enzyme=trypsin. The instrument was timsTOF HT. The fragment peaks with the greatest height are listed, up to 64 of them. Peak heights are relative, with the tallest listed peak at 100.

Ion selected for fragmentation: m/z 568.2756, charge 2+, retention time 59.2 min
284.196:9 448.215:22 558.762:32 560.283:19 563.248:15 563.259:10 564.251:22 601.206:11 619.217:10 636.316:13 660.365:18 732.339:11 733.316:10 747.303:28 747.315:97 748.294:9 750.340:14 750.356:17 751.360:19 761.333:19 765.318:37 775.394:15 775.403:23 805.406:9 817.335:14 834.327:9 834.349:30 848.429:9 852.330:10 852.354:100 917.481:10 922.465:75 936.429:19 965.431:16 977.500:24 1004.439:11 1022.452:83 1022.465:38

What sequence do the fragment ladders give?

Taking the precursor at m/z 568.2756 with its charge of 2+, we get a neutral mass of 1134.537 Da.

Series: y; read from: C-terminus; start: water plus a proton (19.018):
y? 448.215: +429.197 = an unassigned stretch
y? 563.248: +115.033 = D
y? 765.318: +202.070 = a gap that fits A + M, or D + S (order open)
y? 852.354: +87.036 = S
y? 965.431: +113.077 = L/I
y? 1022.452: +57.021 = G
From the last y ion up to MH+: 113.09 = L/I

Reading, N- to C-terminus: LGLS[202.070 Da]D[429.197 Da] (unresolved stretches are given as masses). Read L as L or I.

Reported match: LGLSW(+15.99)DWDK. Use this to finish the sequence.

202.070 Da is W(+15.99), whose residues add up to 202.074.
429.197 Da is WDK, whose residues add up to 429.201.
Calculated mass 1134.535 Da; observed 1134.537 Da.

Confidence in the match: 90%
Fragment annotation: 284.196: b3; 448.215: y3; 563.248: y4; 619.217: internal W(+15.99)DWD; 747.315: y5-18; 748.294: y5-17; 765.318: y5; 852.354: y6; 965.431: y7; 1004.439: y8-18; 1022.452: y8